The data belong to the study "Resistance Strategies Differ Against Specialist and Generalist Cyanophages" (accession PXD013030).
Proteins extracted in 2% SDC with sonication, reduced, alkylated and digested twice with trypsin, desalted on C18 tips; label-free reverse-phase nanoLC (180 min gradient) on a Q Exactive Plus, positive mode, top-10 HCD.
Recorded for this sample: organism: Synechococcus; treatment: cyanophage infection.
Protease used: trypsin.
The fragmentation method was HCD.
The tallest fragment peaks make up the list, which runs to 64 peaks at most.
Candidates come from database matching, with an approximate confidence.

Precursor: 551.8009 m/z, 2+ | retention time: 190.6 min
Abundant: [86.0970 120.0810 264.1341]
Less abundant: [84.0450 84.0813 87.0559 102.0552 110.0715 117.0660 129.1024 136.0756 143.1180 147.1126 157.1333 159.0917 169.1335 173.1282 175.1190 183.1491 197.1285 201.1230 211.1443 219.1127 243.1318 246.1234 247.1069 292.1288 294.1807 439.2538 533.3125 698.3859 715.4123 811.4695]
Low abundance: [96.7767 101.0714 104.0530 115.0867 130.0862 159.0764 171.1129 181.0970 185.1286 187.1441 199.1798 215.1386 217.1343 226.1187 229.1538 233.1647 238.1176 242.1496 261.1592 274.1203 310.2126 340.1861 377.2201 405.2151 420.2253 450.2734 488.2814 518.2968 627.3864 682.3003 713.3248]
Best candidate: (+57.02)-SFIFTGVFK
Match confidence: 0.60
Next best: none close
Identified fragments: 84.0813 = imm. K-NH3 | 86.0970 = imm. L/I | 117.0660 = a1 | 120.0810 = imm. F | 129.1024 = y1-H2O | 130.0862 = y1-NH3 | 147.1126 = y1 | 159.0764 = TG internal | 233.1647 = FI-CO internal | 261.1592 = FI internal | 264.1341 = a2 | 274.1203 = b2-H2O | 292.1288 = b2 | 294.1807 = y2 | 377.2201 = a3 | 405.2151 = b3 | 450.2734 = y4 | 533.3125 = y5-H2O | 698.3859 = y6 | 811.4695 = y7